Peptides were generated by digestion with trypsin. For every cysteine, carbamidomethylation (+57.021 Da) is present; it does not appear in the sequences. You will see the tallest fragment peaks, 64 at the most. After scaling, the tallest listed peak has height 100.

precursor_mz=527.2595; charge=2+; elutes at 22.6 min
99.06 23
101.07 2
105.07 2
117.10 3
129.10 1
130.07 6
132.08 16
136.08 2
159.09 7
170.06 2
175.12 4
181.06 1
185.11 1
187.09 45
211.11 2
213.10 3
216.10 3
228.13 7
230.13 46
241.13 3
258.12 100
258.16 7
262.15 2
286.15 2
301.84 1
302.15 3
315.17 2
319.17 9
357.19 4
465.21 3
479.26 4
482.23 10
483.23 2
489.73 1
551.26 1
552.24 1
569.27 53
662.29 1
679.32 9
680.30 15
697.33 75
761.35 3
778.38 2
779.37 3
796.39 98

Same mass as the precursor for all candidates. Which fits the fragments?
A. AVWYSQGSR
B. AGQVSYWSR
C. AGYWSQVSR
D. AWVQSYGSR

The answer is D.

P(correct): 99%
Fragment ions:
| m/z | ion |
|---|---|
| 101.07 | imm. Q |
| 136.08 | imm. Y |
| 159.09 | imm. W |
| 175.12 | y1+ |
| 216.10 | internal-QS |
| 228.13 | internal-VQ |
| 230.13 | a2+ |
| 258.12 | b2+ |
| 258.16 | internal-WV-CO |
| 262.15 | y2+ |
| 286.15 | internal-WV |
| 302.15 | y3-NH3+ |
| 315.17 | internal-VQS |
| 319.17 | y3+ |
| 357.19 | b3+ |
| 465.21 | y4-NH3+ |
| 482.23 | y4+ |
| 483.23 | y8-NH3++ |
| 551.26 | y5-H2O+ |
| 552.24 | y5-NH3+ |
| 569.27 | y5+ |
| 679.32 | y6-H2O+ |
| 680.30 | y6-NH3+ |
| 697.33 | y6+ |
| 778.38 | y7-H2O+ |
| 779.37 | y7-NH3+ |
| 796.39 | y7+ |